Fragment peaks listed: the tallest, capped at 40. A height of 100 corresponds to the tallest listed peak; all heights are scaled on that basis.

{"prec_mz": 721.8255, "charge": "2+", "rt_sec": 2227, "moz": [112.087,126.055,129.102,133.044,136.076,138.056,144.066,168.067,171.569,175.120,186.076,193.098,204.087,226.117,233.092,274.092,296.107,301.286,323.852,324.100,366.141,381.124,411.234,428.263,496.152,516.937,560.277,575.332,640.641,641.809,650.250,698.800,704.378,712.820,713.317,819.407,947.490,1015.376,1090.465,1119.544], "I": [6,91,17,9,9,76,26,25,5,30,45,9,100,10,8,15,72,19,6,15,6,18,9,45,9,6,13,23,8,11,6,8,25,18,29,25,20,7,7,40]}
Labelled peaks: 112.087 = immonium R-NH3, 133.044 = a1, 136.076 = immonium Y, 175.120 = y1, 296.107 = a2, 324.100 = b2, 381.124 = b3, 411.234 = y4-NH3, 428.263 = y4, 496.152 = b4, 560.277 = y10^2+, 575.332 = y5, 641.809 = y11^2+, 704.378 = y6, 712.820 = precursor-H2O^2+, 713.317 = precursor-NH3^2+, 819.407 = y7, 947.490 = y8, 1119.544 = y10
Best hit: C[Carbamidomethyl]YGDKDEFPGVR
Confidence in the match: confident
Modified residues: carbamidomethylation on C1
Chemical formula: C62H91N17O21S
Precursor error: +4.7 ppm
Matched intensity: 46%
Backbone bonds with an ion: 9 of 11
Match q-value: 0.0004
From protein: Aggrecan core protein (ACAN, P16112)
Location: 220-231
Species: Homo sapiens
Specificity: one end was not made by the enzyme
Order taken from the database: P9-V11

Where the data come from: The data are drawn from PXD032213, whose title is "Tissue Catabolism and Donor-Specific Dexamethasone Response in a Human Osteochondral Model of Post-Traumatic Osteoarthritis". The sample under study is from Homo sapiens. Protein cleavage by trypsin. Spectra from Q Exactive HF-X, fragmentation method HCD.